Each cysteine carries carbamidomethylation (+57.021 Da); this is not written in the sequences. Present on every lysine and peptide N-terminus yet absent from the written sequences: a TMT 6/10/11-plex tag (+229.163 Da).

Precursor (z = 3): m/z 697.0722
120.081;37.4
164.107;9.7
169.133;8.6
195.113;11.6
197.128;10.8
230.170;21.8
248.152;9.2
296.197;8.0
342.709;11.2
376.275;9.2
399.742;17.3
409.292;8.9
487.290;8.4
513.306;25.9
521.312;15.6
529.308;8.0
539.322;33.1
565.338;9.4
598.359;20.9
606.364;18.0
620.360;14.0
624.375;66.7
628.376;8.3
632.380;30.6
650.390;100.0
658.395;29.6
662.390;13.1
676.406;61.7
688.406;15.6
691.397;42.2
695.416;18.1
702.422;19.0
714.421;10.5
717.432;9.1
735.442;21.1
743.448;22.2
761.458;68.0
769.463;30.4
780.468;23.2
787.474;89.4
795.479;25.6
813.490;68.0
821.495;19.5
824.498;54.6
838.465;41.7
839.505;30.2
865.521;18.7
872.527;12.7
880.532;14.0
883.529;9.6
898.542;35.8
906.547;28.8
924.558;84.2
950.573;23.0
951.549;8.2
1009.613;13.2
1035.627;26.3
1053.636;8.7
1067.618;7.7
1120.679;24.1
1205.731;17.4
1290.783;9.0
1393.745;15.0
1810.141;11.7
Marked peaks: [(529.308, "y5"), (628.376, "y6 +V"), (824.498, "y8 +PV"), (1067.618, "y11 +GSV"), (620.360, "b3 +LYN"), (691.397, "b4 +A"), (838.465, "b5 +F"), (951.549, "b6 +L"), (906.547, "y9-NH3"), (120.081, "imm F"), (230.170, "intact tag")]
Matches:
* LYNAFLAGSVPVVLGPSR - very likely, 90%
PTMs: only the fixed ones
Precursor error: +0.6 ppm
Intensity explained: 17%
Cleavages seen: 8 of 17
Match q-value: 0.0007
Protein match: 4-galactosyl-N-acetylglucosaminide 3-alpha-L-fucosyltransferase 9 (FUT9, Q9Y231)
Position in protein: 257-274
Species: Homo sapiens
Observed mass: 2088.195 Da

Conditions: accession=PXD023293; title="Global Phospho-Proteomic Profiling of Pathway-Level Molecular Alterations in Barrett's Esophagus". The sample was prepared from Homo sapiens. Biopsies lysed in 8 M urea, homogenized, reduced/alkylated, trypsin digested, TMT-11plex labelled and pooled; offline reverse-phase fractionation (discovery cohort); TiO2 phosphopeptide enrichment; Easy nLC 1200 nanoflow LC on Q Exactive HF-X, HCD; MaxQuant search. The sample: material: esophageal biopsy; multiplexed: Barrett's esophagus, paired adjacent normal and non-Barrett's control biopsies. Proteins were subjected to digestion with trypsin. The spectra were recorded on Q Exactive HF-X. Processing: isotope clusters collapsed and converted to charge 1; other peaks left as measured.